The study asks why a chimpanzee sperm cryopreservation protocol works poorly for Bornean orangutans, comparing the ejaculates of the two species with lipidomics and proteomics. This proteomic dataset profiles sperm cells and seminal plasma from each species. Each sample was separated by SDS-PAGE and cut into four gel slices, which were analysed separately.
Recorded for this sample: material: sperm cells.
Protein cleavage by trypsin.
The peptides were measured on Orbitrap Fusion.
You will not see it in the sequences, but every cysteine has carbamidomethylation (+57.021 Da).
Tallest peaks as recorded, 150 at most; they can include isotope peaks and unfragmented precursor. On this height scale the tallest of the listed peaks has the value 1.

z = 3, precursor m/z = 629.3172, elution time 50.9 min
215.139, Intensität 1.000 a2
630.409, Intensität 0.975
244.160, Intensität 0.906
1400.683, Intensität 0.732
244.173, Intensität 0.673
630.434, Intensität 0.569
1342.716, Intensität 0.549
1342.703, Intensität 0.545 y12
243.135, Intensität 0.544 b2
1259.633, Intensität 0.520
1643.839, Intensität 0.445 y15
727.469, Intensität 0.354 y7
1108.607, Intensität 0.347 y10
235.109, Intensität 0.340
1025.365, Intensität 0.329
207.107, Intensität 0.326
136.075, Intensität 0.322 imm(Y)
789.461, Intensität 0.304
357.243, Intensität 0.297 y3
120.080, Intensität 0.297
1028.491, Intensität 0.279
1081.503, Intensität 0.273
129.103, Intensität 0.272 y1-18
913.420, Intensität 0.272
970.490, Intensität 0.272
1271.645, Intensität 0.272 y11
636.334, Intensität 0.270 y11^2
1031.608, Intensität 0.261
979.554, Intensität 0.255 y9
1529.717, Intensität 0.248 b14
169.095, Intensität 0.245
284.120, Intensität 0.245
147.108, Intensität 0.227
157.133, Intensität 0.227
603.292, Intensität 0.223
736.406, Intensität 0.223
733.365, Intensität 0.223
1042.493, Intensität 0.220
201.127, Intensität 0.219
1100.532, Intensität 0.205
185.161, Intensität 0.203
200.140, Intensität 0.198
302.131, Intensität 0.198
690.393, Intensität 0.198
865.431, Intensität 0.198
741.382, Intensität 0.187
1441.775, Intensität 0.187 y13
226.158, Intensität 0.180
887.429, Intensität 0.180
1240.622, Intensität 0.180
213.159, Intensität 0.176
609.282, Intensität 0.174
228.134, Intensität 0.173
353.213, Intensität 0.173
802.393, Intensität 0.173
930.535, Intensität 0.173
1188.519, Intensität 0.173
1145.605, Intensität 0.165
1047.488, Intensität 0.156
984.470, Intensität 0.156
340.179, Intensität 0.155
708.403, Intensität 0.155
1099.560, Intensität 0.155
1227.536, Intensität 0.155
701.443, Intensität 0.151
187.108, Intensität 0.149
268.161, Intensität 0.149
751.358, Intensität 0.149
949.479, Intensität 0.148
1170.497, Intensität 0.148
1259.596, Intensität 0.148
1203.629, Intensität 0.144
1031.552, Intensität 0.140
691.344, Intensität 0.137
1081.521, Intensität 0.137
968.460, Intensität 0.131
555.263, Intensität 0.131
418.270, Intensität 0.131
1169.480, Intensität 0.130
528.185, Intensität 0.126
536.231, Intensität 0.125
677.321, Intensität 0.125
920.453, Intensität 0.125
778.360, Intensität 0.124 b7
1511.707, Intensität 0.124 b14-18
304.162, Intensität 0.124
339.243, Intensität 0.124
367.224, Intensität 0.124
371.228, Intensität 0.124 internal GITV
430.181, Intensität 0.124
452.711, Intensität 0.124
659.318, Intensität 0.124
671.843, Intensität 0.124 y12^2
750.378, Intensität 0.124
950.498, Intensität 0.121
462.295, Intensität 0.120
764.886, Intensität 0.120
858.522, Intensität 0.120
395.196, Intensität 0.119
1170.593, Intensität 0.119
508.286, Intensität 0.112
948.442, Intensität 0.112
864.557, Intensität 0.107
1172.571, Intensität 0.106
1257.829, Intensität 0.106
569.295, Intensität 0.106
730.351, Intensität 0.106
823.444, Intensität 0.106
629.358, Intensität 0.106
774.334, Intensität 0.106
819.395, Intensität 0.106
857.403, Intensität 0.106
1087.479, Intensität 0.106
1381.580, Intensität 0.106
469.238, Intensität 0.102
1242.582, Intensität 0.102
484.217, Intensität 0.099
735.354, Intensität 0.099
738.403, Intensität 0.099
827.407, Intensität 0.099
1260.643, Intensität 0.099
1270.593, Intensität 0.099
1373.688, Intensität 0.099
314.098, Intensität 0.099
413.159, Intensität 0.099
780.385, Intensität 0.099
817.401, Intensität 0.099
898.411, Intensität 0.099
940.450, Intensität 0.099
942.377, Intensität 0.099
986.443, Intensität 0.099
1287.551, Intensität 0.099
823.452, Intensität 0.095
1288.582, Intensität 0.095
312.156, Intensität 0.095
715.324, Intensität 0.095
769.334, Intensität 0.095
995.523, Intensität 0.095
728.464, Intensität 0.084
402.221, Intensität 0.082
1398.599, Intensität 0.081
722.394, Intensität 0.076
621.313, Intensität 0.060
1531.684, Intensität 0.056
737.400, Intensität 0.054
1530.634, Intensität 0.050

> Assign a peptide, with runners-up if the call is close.
#1 LEDSVAYEDHGITVLPK, probability 99%

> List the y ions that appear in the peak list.
y3, y7, y9, y10, y11, y12, y13 and y15.